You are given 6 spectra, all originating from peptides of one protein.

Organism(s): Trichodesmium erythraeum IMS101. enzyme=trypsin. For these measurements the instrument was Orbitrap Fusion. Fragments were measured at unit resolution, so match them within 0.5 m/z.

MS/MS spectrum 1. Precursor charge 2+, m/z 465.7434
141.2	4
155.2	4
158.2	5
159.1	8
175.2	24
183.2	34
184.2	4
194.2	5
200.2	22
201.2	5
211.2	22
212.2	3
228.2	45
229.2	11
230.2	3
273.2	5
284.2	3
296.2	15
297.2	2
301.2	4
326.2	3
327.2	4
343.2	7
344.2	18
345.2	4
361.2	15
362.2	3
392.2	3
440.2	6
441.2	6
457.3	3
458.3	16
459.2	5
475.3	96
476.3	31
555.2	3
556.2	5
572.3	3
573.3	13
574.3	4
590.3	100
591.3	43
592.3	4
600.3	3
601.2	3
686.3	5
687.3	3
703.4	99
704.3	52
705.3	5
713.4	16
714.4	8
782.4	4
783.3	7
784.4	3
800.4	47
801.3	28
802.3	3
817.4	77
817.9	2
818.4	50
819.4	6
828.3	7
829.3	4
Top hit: LNIDNWR [secure]
Annotated peaks: y1-NH3 = 158.2, immonium W = 159.1, y1 = 175.2, a2 = 200.2, b2-NH3 = 211.2, b2 = 228.2, y2-NH3 = 344.2, y2 = 361.2, y2 M+1 = 362.2, y3-NH3 = 458.3, y3-NH3 M+1 = 459.2, y3 = 475.3, y3 M+1 = 476.3, y4-H2O = 572.3, y4-NH3 = 573.3, y4-NH3 M+1 = 574.3, y4 = 590.3, y4 M+1 = 591.3, y5-NH3 = 686.3, y5-NH3 M+1 = 687.3, y5 = 703.4, y5 M+1 = 704.3, y6-NH3 = 800.4, y6-NH3 M+1 = 801.3, y6 = 817.4

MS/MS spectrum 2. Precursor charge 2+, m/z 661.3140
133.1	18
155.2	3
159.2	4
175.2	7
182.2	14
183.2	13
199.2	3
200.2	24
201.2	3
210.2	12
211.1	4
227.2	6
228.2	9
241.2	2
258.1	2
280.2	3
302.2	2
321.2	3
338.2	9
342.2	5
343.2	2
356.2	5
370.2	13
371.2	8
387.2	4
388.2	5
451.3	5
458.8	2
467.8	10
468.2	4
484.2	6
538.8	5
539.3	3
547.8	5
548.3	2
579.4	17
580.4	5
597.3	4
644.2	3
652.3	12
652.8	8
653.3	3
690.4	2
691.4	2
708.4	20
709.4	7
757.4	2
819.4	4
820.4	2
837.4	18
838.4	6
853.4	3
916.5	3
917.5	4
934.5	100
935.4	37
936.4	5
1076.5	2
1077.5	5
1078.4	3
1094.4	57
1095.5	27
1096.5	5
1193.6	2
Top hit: QVC[+57.0215]PEEQIYR [secure]
Annotated peaks: y1 = 175.2, a2 = 200.2, b2-H2O = 210.2, b2 = 228.2, y2-NH3 = 321.2, y2 = 338.2, b3-H2O = 370.2, b3 = 388.2, y3 = 451.3, y7(2+) = 467.8, b4-NH3 = 468.2, y8(2+) = 547.8, y4 = 579.4, y4 M+1 = 580.4, precursor-H2O(2+) = 652.3, y5-H2O = 690.4, y5 = 708.4, y5 M+1 = 709.4, y6-H2O = 819.4, y6 = 837.4, y6 M+1 = 838.4, b7-H2O = 853.4, y7-H2O = 916.5, y7-NH3 = 917.5, y7 = 934.5, y7 M+1 = 935.4, y8-H2O = 1076.5, y8-NH3 = 1077.5, y8-NH3 M+1 = 1078.4, y8 = 1094.4, y8 M+1 = 1095.5, y9 = 1193.6

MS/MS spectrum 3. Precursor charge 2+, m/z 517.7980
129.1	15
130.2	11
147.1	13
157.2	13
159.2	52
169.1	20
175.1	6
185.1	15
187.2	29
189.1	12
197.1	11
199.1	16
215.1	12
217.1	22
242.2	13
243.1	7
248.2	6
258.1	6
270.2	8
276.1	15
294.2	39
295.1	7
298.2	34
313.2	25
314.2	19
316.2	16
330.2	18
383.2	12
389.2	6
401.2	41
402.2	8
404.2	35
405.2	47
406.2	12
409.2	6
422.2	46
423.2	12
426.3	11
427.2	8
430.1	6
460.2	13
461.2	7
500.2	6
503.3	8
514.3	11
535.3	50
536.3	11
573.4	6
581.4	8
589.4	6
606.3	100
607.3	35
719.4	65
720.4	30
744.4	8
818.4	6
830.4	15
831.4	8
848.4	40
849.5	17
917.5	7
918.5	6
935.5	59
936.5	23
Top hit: VSEIAIQFK [secure]
Annotated peaks: y1-H2O = 129.1, y1 = 147.1, a2 = 159.2, b2-H2O = 169.1, b2 = 187.2, y2-H2O = 276.1, y2 = 294.2, b3-H2O = 298.2, b3 = 316.2, y3-H2O = 404.2, y3-NH3 = 405.2, y3-NH3 M+1 = 406.2, y3 = 422.2, y3 M+1 = 423.2, b5 = 500.2, y4 = 535.3, y4 M+1 = 536.3, y5-NH3 = 589.4, y5 = 606.3, y5 M+1 = 607.3, y6 = 719.4, y6 M+1 = 720.4, y7 = 848.4, y7 M+1 = 849.5, y8-H2O = 917.5, y8 = 935.5, y8 M+1 = 936.5

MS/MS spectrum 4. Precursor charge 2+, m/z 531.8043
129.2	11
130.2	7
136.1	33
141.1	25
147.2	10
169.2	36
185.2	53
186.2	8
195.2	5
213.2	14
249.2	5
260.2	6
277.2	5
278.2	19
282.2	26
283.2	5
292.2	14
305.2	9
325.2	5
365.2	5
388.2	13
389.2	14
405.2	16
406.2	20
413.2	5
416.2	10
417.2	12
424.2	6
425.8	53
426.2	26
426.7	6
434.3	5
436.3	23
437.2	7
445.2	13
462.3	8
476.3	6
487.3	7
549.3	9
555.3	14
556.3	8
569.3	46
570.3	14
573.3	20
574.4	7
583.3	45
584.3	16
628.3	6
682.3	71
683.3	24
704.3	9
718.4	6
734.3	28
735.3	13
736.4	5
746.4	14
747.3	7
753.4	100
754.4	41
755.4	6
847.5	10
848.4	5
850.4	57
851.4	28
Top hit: LVPALYQMK [secure]
Annotated peaks: y1-H2O = 129.2, immonium Y = 136.1, y1 = 147.2, a2 = 185.2, b2-H2O = 195.2, b2 = 213.2, y2-H2O = 260.2, y2 = 278.2, a3 = 282.2, b3-H2O = 292.2, y3-H2O = 388.2, y3-NH3 = 389.2, y3 = 406.2, y7(2+) = 425.8, b5-H2O = 476.3, y4 = 569.3, y4 M+1 = 570.3, y5 = 682.3, y5 M+1 = 683.3, y6 = 753.4, y6 M+1 = 754.4, y7 = 850.4, y7 M+1 = 851.4

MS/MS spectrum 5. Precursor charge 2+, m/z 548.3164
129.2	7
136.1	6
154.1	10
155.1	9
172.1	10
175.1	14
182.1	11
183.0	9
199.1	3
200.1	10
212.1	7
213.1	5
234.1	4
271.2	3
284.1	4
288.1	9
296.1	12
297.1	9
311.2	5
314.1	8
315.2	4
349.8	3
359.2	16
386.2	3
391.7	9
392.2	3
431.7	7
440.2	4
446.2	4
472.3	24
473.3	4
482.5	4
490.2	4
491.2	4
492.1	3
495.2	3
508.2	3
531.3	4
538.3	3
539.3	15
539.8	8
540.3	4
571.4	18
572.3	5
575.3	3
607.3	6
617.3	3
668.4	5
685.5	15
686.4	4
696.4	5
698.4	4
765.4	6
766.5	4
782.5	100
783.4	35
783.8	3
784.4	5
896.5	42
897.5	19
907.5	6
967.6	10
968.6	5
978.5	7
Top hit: QANPNVLALR [secure]
Annotated peaks: a2 = 172.1, y1 = 175.1, b2-H2O = 182.1, b2 = 200.1, y2-NH3 = 271.2, y2 = 288.1, b3-H2O = 296.1, b3 = 314.1, y3 = 359.2, y7(2+) = 391.7, y4 = 472.3, y4 M+1 = 473.3, b5-NH3 = 508.2, precursor-H2O(2+) = 539.3, y5 = 571.4, y5 M+1 = 572.3, b6-NH3 = 607.3, y6-NH3 = 668.4, y6 = 685.5, y6 M+1 = 686.4, y7-NH3 = 765.4, y7 = 782.5, y7 M+1 = 783.4, y8 = 896.5, y8 M+1 = 897.5, y9 = 967.6, y9 M+1 = 968.6

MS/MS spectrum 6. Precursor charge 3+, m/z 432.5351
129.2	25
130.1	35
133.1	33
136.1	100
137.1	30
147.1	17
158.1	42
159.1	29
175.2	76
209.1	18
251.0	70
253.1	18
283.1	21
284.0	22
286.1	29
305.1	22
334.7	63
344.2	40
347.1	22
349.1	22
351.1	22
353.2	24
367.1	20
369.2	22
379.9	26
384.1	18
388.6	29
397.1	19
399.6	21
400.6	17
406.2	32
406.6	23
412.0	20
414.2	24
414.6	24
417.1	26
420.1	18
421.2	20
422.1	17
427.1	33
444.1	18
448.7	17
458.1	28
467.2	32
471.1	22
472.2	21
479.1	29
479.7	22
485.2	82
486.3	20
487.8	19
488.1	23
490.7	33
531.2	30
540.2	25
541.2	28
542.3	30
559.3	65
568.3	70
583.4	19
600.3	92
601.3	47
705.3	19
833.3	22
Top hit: REWSHDYFR [secure]
Annotated peaks: a1 = 129.2, immonium Y = 136.1, immonium W = 159.1, y1 = 175.2, b2 = 286.1, y2-NH3 = 305.1, y5(2+) = 369.2, b6(2+) = 406.2, a3 = 444.1, y3-H2O = 467.2, y3 = 485.2, y3 M+1 = 486.3, b7(2+) = 487.8, b4-H2O = 541.2, b4 = 559.3, y4 = 600.3, y4 M+1 = 601.3

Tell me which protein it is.
Glucose-6-phosphate 1-dehydrogenase (zwf, Q118F3).

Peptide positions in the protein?
LVPALYQMK (38-46), REWSHDYFR (63-71), QVCPEEQIYR (185-194), LNIDNWR (341-347), VSEIAIQFK (365-373), QANPNVLALR (386-395).

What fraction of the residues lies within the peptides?
Covered: 54 of 509 residues = 11%.